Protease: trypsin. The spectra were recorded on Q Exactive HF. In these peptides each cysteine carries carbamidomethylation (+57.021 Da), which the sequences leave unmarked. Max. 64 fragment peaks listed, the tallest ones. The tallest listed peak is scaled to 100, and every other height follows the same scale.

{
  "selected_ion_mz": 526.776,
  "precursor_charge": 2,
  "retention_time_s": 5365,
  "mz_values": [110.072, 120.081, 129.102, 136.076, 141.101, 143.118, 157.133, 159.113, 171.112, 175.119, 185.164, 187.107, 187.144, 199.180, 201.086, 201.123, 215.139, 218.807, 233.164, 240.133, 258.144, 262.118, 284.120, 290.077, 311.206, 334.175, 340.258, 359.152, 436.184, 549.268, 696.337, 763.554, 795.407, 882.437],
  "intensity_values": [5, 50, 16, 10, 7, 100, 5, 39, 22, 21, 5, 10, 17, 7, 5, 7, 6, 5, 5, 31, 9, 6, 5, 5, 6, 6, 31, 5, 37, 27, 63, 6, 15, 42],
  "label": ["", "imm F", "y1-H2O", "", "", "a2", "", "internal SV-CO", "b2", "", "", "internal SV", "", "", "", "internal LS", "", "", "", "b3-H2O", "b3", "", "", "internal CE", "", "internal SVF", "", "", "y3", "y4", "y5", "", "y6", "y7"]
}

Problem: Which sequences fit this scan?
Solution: GLSVFLCEK - confident

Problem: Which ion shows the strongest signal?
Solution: The signal at m/z 143.118 is annotated a2: the first 2 residues (GL), charge 1+, minus CO.

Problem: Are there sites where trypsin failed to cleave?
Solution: Count: 0.

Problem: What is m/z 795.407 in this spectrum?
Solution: What appears at m/z 795.407 is y6, namely the last 6 residues (VFLCEK), charge 1+.

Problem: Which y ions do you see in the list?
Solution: y3, y4, y5, y6 and y7.